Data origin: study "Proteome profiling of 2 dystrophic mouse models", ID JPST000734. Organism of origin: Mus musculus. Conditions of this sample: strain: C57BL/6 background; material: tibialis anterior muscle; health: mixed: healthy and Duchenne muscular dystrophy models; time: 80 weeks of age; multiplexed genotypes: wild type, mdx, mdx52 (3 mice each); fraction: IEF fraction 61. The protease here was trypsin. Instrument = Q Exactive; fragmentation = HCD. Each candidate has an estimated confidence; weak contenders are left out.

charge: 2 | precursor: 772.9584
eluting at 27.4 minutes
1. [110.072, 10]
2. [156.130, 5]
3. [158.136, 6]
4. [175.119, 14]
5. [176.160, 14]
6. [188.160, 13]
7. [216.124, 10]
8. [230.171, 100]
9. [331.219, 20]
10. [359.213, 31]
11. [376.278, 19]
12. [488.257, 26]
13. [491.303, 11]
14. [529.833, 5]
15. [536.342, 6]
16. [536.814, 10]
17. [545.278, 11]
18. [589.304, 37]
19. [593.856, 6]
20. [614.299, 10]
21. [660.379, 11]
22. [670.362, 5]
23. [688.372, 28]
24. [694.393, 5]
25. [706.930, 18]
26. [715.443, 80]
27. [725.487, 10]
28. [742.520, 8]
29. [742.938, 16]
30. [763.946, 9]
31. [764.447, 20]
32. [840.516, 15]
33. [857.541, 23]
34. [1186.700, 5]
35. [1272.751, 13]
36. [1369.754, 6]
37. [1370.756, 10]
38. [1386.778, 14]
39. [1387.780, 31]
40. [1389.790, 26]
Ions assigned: 491.303: y2 +K[+229.1629]D | 857.541: y5 +PLR | 1186.700: y8 +ETV | 593.856: y8++ | 359.213: b1 +[+229.1629]-E | 488.257: b2 +E | 589.304: b3 +T | 688.372: b4 +V | 840.516: y5-NH3 | 670.362: b4-H2O | 331.219: a1 | 660.379: a4 | 763.946: parent-H2O++ | 764.447: parent-NH3++ | 230.171: whole tag
Best candidate: [+229.1629]-EETVPLRK[+229.1629]D 0.95
Modified residues: a TMT 6/10/11-plex tag on the N-terminus and a TMT 6/10/11-plex tag on K8 | Precursor mass error: +3.0 ppm | Bond coverage: 5 of 8 | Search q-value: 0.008 | Protein: Proteasome subunit beta type-1 (Psmb1, O09061) | Organism: Mus musculus